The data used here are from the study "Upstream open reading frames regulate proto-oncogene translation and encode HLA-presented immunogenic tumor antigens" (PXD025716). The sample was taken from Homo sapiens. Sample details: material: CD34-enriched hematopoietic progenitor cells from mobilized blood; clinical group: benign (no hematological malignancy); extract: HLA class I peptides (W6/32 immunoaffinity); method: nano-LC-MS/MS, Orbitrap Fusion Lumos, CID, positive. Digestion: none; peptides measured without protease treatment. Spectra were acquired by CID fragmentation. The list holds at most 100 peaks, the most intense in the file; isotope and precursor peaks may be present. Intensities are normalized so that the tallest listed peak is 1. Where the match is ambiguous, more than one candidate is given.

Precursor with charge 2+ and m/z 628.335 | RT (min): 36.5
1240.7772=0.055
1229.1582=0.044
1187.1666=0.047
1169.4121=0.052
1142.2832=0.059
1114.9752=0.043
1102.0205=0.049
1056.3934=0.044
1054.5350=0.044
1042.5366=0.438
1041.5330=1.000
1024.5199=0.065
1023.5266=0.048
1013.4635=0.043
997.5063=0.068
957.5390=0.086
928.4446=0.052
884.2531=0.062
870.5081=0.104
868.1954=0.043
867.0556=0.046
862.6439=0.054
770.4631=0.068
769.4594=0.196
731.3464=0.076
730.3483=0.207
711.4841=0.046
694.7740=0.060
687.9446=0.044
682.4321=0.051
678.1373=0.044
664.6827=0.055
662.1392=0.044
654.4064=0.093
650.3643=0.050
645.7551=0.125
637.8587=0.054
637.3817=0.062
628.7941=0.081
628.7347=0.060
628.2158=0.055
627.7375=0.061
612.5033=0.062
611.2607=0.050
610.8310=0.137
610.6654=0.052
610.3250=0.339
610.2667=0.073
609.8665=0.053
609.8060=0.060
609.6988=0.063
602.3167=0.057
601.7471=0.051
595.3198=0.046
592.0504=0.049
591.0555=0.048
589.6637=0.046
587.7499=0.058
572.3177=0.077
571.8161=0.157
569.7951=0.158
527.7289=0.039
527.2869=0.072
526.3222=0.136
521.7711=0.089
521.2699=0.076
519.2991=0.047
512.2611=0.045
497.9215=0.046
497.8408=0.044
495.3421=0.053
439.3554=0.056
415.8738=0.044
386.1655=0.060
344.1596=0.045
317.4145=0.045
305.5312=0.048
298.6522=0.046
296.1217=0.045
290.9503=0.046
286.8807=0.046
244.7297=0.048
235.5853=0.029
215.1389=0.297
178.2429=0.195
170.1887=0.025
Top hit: SPNSTSRPTLPV [confident, 99%]
PTMs: none
Chemical formula: C53H90N16O19
Calculated monoisotopic mass: 1254.6568 Da
Matched intensity: 45%
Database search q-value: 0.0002
From protein: SUZ RNA-binding domain-containing (SZRD1, Q7Z422)
Location: 74-85
Labelled peaks:
ion	m/z
y2	215.1389
b4	386.1655
b10-H2O²⁺	512.2611
b10²⁺	521.2699
b10²⁺ 13C	521.7711
y5	526.3222
y10-H2O²⁺	527.2869
b11²⁺	569.7951
y6	682.4321
b7	730.3483
b7 13C	731.3464
y7	769.4594
y7 13C	770.4631
y8	870.5081
b9	928.4446
y9	957.5390
b10-H2O	1023.5266
b10-NH3	1024.5199
b10	1041.5330
b10 13C	1042.5366
y10-NH3	1054.5350